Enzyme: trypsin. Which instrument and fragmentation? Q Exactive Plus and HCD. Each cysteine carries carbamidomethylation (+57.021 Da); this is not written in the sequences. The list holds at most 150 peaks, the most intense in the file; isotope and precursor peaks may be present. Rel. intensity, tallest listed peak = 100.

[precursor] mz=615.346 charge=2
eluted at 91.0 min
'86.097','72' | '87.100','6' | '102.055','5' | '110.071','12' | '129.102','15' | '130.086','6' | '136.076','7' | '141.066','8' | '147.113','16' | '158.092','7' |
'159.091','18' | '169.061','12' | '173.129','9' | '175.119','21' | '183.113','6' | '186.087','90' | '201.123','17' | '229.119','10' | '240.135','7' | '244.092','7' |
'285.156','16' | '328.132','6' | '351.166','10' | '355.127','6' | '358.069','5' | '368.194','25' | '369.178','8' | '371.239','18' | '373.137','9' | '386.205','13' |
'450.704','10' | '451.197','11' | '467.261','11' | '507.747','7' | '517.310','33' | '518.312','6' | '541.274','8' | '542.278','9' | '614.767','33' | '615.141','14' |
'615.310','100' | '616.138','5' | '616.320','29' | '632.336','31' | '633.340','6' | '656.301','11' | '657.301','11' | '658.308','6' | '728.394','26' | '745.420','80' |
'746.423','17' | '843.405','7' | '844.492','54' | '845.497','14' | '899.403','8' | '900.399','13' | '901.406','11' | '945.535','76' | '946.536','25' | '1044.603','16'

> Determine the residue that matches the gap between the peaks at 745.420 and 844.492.
Difference 99.072, in line with valine (V) (residue mass 99.068).

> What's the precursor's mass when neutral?
Taking the proton mass 1.00728 off the m/z and then multiplying by 2 gives 1228.677 Da.

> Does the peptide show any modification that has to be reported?
The answer is no.

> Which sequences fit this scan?
ANVTVLDTQIR
Conf.: very strong, 99%

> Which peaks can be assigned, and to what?
86.10 -> imm L/I, 87.10 -> imm L/I+i, 158.09 -> a2, 169.06 -> b2-NH3, 173.13 -> int. VT-CO, 175.12 -> y1, 183.11 -> int. VT-H2O, 186.09 -> b2, 201.12 -> int. VT, 229.12 -> int. LD, 285.16 -> b3, 368.19 -> b4-H2O, 369.18 -> b4-NH3, 386.21 -> b4, 467.26 -> b5-H2O, 517.31 -> y4, 518.31 -> y4+i, 632.34 -> y5, 633.34 -> y5+i, 728.39 -> y6-NH3, 745.42 -> y6, 746.42 -> y6+i, 844.49 -> y7, 845.50 -> y7+i, 945.54 -> y8, 946.54 -> y8+i, 1044.60 -> y9

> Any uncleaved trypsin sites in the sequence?
There are none.

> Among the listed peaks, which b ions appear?
b2, b3 and b4.